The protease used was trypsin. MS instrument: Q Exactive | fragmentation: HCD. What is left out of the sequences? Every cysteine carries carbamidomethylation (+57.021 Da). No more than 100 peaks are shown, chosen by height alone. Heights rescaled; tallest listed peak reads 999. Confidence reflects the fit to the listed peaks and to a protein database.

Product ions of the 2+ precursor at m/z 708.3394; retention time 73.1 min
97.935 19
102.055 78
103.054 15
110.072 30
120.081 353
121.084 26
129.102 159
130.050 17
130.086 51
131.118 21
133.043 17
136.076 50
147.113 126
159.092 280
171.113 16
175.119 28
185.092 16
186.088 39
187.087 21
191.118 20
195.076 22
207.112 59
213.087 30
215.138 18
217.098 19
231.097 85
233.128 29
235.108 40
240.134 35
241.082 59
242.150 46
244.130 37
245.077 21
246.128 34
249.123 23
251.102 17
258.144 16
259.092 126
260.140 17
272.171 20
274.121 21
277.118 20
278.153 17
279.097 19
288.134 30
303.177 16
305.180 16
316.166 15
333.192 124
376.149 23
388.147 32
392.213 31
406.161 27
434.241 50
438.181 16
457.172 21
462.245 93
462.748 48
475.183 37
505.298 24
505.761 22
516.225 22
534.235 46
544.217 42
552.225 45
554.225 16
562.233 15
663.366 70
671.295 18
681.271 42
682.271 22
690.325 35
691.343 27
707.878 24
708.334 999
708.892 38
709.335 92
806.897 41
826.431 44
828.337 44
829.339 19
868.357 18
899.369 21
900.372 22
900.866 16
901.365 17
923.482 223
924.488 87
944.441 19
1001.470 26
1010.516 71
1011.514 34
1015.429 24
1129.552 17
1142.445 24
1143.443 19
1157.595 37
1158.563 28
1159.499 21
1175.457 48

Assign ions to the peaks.
y1	147.113
y3	305.180
y4	392.213
y5	505.298
y7	663.366
y8	826.431
y9	923.482
y9²⁺	462.245
y10	1010.516
y10²⁺	505.761
b2	259.092
b3	406.161
y1-H2O	129.102
y1-NH3	130.086
b2-H2O	241.082
b3-H2O	388.147
b4-H2O	475.183
a1	102.055
a2	231.097
precursor²⁺	708.334
internal SP	185.092
internal FS-CO	207.112
internal TI	215.138
internal FS-H2O	217.098
internal FS	235.108
internal EF-CO	249.123
internal EF	277.118
imm F	120.081
imm Y	136.076
imm F+i	121.084
y9²⁺+i	462.748
y9+i	924.488
y10+i	1011.514

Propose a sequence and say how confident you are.
EEFSPYGTISSAK, secure

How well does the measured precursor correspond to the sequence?
The theoretical m/z is 708.3381, which gives an error of +1.9 ppm.

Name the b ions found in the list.
b2 and b3.